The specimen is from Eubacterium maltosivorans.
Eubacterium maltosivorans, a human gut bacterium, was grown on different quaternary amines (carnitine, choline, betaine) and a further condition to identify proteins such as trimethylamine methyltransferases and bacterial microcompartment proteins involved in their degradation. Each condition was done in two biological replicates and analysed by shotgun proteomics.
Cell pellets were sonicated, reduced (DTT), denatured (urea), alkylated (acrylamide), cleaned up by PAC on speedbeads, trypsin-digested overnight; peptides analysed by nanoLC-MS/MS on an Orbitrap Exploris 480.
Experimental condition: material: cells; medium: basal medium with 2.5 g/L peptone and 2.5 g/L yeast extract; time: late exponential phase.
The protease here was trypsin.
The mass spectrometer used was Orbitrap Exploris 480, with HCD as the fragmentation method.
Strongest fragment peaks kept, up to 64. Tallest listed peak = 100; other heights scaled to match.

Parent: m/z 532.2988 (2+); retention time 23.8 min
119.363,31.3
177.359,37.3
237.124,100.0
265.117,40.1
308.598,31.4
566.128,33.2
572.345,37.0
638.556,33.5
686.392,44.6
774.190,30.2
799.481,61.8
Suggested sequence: TYINGILNR (90%)
Modifications: none; Share of listed intensity explained: 59%; Protein match: Transcription antitermination protein NusB (nusB, A0A4P9CCK4); Protein positions: 132-140; Organism: Eubacterium maltosivorans
Labelled peaks: 237.124 is a2 | 265.117 is b2 | 572.345 is y5 | 686.392 is y6 | 799.481 is y7